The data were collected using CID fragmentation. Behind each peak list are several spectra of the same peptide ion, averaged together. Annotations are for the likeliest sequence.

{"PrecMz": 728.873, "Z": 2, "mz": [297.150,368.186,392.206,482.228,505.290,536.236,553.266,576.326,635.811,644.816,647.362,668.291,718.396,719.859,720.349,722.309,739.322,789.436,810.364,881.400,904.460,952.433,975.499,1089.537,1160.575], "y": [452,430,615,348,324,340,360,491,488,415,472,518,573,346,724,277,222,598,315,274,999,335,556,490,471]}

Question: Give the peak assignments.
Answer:
- 297.150: b3
- 368.186: b4
- 392.206: y4
- 482.228: b5
- 505.290: y5
- 536.236: b6-NH3
- 553.266: b6
- 576.326: y6
- 635.811: y14-H2O++
- 644.816: y14++
- 647.362: y7
- 668.291: b7
- 718.396: y8
- 719.859: prec-H2O++
- 720.349: prec-NH3++
- 722.309: b8-NH3
- 739.322: b8
- 789.436: y9
- 810.364: b9
- 881.400: b10
- 904.460: y10
- 952.433: b11
- 975.499: y11
- 1089.537: y12
- 1160.575: y13

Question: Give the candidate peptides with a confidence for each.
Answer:
  PAQANADAAAAISASK	very high

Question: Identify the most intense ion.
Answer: The peak at m/z 904.460 is assigned to y10, which represents the last 10 residues (DAAAAISASK), charge 1+.

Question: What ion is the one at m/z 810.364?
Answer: The ion b9 gives the peak at m/z 810.364; it corresponds to the first 9 residues (PAQANADAA), charge 1+.